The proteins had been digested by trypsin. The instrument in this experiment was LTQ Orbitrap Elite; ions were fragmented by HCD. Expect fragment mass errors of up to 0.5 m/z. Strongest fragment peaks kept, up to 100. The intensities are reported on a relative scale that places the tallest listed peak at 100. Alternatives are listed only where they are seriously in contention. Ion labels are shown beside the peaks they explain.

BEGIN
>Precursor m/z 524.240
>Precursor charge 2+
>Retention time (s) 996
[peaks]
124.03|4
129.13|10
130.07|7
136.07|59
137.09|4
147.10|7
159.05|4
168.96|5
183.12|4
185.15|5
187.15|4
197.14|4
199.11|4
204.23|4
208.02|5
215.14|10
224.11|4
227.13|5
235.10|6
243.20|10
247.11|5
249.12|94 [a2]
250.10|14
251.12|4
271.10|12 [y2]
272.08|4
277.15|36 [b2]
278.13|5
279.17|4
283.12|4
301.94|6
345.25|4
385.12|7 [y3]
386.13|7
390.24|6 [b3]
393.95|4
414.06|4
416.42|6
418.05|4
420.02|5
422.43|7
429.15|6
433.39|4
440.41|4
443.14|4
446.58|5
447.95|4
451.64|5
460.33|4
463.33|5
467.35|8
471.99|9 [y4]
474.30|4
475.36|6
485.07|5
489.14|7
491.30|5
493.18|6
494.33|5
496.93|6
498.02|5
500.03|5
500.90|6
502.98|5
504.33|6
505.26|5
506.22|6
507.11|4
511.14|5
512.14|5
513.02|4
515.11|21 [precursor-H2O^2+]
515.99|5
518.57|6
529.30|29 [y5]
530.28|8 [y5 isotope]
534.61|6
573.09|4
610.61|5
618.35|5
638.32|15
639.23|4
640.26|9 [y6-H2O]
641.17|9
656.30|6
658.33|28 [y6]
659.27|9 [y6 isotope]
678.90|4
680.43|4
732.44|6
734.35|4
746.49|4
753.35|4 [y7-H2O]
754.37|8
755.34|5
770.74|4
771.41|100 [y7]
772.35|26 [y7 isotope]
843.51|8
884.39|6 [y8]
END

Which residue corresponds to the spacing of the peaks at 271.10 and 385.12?
Gap: 114.02 | Match: asparagine (N) | Residue mass: 114.04

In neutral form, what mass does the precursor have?
Evaluating 2 × (m/z − 1.00728) gives 1046.465 Da.

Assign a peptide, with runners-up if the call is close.
YILEGSNHD
Conf.: very high, 99%
Runners-up: none

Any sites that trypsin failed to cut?
No missed sites.